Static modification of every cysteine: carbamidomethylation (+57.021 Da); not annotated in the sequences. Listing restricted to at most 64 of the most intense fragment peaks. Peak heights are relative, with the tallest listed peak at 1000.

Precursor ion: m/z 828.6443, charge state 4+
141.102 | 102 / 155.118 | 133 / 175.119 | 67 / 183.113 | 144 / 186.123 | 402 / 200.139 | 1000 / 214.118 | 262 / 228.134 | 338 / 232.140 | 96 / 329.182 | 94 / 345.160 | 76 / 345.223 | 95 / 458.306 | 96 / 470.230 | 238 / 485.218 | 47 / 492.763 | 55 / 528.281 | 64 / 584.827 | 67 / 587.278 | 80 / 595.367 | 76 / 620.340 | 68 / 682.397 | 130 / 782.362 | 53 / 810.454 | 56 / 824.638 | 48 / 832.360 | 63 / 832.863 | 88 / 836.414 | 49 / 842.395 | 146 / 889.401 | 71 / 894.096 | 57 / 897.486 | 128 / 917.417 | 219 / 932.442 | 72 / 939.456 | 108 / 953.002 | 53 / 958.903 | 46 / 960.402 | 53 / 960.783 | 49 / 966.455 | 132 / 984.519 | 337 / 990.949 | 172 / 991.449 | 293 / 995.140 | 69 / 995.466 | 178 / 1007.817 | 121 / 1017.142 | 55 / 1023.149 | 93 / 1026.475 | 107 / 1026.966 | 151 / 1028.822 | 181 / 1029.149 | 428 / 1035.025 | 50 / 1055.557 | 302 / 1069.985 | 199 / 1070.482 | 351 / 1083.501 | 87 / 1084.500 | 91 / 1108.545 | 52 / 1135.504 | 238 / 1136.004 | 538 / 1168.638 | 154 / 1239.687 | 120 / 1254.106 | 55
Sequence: NITSTDSSYQM[Oxidation]YHQSEALALASSQSHLLGR (0.99)
Molecular formula: C139H219N41O51S | Theoretical neutral mass: 3310.5524 Da | Mass error: -1.3 ppm | Protein: Ubiquitin carboxyl-terminal hydrolase 38 (USP38, Q8NB14) | Taxon: Homo sapiens | Precursor neutral mass: 3310.548 Da | Order taken from the database: N1-I2, S4-T5, S7-Y12, H13-L18
Peak annotations: 175.119 y1 | 200.139 a2 | 228.134 b2 | 232.140 y2 | 329.182 b3 | 345.223 y3 | 458.306 y4 | 492.763 y9++ | 528.281 y10++ | 584.827 y11++ | 595.367 y5 | 620.340 y12++ | 682.397 y6 | 810.454 y7 | 894.096 y24+++ | 897.486 y8 | 932.442 y25+++ | 953.002 y18++ | 984.519 y9 | 995.140 y27+++ | 995.466 y27+++ isotope | 1028.822 y28+++ | 1029.149 y28+++ isotope | 1055.557 y10 | 1168.638 y11 | 1239.687 y12

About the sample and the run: Sample from Homo sapiens. The digestion used trypsin. Dissociation method: HCD.